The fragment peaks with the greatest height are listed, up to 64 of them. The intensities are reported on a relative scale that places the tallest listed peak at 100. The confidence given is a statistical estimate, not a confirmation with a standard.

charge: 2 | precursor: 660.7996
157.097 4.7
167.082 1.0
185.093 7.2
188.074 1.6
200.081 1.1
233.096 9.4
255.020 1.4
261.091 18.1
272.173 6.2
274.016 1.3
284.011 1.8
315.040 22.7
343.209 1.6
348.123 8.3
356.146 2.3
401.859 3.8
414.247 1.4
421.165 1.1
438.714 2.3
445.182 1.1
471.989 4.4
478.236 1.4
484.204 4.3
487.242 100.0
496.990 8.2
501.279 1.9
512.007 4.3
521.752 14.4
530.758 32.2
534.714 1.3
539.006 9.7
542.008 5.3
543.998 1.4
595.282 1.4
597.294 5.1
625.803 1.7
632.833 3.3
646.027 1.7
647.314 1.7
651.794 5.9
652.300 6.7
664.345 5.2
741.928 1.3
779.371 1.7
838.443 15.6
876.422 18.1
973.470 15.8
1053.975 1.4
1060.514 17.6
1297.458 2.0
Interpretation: MESPPDYSAAPR
Posterior probability: 99%
Also possible: none
Backbone bonds with an ion: 10 of 11
From protein: Surfactant protein C (SFTPC, P11686)
Residues: 10-21
Observed mass: 1319.585 Da
Stretches of unproven order: P11-R12
Fragment assignments: 487.242 is y9++, 530.758 is y10++, 261.091 is b2, 876.422 is y8, 1060.514 is y10, 973.470 is y9, 521.752 is y10-H2O++, 233.096 is a2, 348.123 is b3, 185.093 is int(SP), 652.300 is precursor-H2O++ iso1, 272.173 is y2, 651.794 is precursor-H2O++, 664.345 is y6, 157.097 is int(SP-CO), 438.714 is y8++, 501.279 is y5, 779.371 is y7, 647.314 is y6-NH3, 343.209 is y3, 414.247 is y4, 595.282 is y11++, 478.236 is y9-H2O++, 445.182 is b4, 167.082 is int(SP-H2O)

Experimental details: In terms of species, the sample is from Homo sapiens. Peptides were fragmented with HCD.